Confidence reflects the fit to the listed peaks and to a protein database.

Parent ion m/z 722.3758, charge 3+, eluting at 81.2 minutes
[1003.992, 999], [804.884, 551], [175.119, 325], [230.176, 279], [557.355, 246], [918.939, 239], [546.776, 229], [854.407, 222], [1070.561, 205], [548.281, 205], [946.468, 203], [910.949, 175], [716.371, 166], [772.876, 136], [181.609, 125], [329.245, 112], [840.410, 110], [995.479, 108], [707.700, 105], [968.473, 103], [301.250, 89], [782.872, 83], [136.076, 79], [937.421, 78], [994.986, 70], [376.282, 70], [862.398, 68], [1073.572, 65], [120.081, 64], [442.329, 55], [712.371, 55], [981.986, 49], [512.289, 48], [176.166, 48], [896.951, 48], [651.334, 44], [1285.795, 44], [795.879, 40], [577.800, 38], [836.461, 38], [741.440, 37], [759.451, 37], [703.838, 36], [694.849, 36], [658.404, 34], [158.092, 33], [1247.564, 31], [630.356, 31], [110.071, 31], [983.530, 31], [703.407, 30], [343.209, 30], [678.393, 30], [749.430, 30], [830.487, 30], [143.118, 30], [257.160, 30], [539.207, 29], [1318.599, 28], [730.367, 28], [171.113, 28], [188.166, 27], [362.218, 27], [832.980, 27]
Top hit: [TMT6plex]-VIDTTAAGDSFSAGYLAVR with a sodium ion in place of a proton (+21.982 Da) (unlocalised) - probable, 90%
Protein: 2-dehydro-3-deoxygluconokinase (kdgK, P37647)
Residues: 256-274
Taxon: Escherichia coli
Assigned peaks: imm F = 120.081, imm Y = 136.076, y1-NH3 = 158.092, y1 = 175.119, y2-NH3 = 257.160, b3 = 557.355, y6 = 678.393, y14²⁺ = 703.838, p-H2O³⁺ = 716.371, b5-H2O = 741.440, y7 = 749.430, b5 = 759.451, y16-H2O²⁺ = 795.879, y16²⁺ = 804.884, b6 = 830.487, y8 = 836.461, y17²⁺ = 862.398, y18²⁺ = 918.939, y9 = 983.530, y10 = 1070.561, y12-NH3 = 1247.564, y13-NH3 = 1318.599

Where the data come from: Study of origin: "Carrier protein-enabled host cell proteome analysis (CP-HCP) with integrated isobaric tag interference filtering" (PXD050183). The sample under study is from Escherichia coli. Experimental condition: strain: DH5-alpha; material: cell lysate digest; medium: LB broth. The proteins were cleaved with trypsin. Recorded with HCD fragmentation (instrument: Orbitrap Fusion).